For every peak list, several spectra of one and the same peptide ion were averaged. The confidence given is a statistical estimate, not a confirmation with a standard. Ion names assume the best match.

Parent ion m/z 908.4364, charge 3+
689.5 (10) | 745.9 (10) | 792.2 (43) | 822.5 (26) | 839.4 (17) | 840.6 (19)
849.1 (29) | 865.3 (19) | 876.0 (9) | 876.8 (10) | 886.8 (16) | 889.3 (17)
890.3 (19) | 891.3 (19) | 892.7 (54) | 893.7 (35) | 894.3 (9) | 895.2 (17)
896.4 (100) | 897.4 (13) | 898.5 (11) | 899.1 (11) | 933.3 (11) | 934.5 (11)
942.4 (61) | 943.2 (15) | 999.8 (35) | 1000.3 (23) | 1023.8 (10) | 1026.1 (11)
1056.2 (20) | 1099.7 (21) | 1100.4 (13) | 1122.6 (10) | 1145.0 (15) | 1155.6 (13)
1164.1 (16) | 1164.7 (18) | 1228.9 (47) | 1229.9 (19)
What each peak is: y12^2+ (792.2) | y6 or y13-18^2+ (840.6) | y14^2+ (892.7) | b16^2+ or y15^2+ (942.4) | y16^2+ (999.8) | y18^2+ (1100.4) | y19^2+ (1164.7) | y20^2+ (1228.9)
Putative IDs: {"EHEESLDVSNPRDFIDYFLIER": "99%"}
Chemical formula: C121H179N31O41; Theoretical neutral mass: 2722.2875 Da; Explained intensity: 33%; Bond coverage: 6 of 21; Order not fixed by the main ion series: E1-H2, S5-L6, D7-V8, S9-N10, P11-R22

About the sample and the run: The sample is from Rattus norvegicus. Fragmentation was done with CID. Fragment tolerance: 0.5 m/z.